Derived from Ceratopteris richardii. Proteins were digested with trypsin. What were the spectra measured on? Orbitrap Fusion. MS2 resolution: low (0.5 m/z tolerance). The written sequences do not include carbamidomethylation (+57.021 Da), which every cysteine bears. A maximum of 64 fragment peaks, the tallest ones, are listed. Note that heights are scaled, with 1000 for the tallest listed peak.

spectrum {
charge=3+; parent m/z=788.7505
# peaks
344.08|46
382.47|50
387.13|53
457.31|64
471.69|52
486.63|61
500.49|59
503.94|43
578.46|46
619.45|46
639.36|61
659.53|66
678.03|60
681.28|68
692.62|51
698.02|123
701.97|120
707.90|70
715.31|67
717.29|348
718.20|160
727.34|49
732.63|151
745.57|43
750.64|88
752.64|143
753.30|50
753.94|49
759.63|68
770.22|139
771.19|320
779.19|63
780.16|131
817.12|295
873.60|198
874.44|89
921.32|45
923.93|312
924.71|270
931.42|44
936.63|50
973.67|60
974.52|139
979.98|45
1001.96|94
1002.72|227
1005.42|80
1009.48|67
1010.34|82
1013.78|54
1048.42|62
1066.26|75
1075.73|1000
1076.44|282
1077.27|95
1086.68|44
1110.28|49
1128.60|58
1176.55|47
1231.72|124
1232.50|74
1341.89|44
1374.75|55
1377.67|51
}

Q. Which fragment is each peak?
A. 344.08 -> b3-H2O; 619.45 -> b6; 681.28 -> y12++; 717.29 -> y13++ or y20+++; 752.64 -> y14++; 817.12 -> y15++; 873.60 -> y16++; 923.93 -> y17++; 973.67 -> y18++; 1001.96 -> y19++; 1005.42 -> y8; 1075.73 -> y20++; 1076.44 -> y9; 1077.27 -> y9 M+1

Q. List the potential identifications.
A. TIFGVTIEAADGLAPVWHPDVR
Match probability: 0.99

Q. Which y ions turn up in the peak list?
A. y8, y9, y12, y14, y15, y16, y17, y18, y19 and y20.